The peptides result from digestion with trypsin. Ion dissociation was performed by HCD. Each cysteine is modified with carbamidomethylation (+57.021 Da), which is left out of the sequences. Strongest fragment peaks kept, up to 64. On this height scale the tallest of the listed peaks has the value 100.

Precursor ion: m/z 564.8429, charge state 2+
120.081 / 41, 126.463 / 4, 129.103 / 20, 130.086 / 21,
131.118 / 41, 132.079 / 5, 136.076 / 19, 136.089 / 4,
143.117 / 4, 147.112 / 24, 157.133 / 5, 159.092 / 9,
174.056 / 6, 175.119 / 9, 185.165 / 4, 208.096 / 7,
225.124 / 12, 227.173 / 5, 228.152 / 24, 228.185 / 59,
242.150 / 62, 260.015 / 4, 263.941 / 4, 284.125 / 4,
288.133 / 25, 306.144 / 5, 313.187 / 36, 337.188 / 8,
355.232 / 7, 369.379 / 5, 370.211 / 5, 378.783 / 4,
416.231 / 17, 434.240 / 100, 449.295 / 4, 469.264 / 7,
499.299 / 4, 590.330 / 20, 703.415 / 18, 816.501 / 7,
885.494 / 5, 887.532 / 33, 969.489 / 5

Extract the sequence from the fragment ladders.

From precursor m/z 564.8429 and charge 2+, the neutral mass comes to 1127.671 Da.

Starting from water plus a proton (19.018), the y series reads from the C-terminus:
y1 147.112: +128.094 = K
y2 337.188: +190.076 = W(+3.99)
y3 434.240: +97.052 = P
y(n) 590.330: +156.090 = a gap that may be R, or G + V (this step gives no order)
y(n) 703.415: +113.085 = L/I
y(n) 816.501: +113.086 = L/I
y(n) 887.532: +71.031 = A
Last y -> MH+ (whole peptide): 241.15 = a gap that may be L/I + Q (this step gives no order)

b ions, from the N-terminus, starting at a proton (1.007):
b2 242.150: +241.143 = a gap that may be L/I + Q (this step gives no order)
b3 313.187: +71.037 = A

Sequence with mass gaps: (241.143 Da)ALL(156.090 Da)PW[+3.9949]K. Any L could be I.

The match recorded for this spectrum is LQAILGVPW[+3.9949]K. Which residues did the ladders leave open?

- LQ: calculated 241.143, observed 241.143
- GV: calculated 156.090, observed 156.090
Whole peptide: calculated 1127.670 Da, measured 1127.671.

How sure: high, 90%
Fragment annotation: 147.11 [y1], 337.19 [y2], 434.24 [y3], 590.33 [y5], 703.42 [y6], 816.50 [y7], 887.53 [y8], 242.15 [b2], 313.19 [b3], 129.10 [y1-H2O], 130.09 [y1-NH3], 416.23 [y3-H2O], 225.12 [b2-NH3], 227.17 [int IL], 288.13 [int PW[+3.9949]], 355.23 [int AILG], 159.09 [W immonium]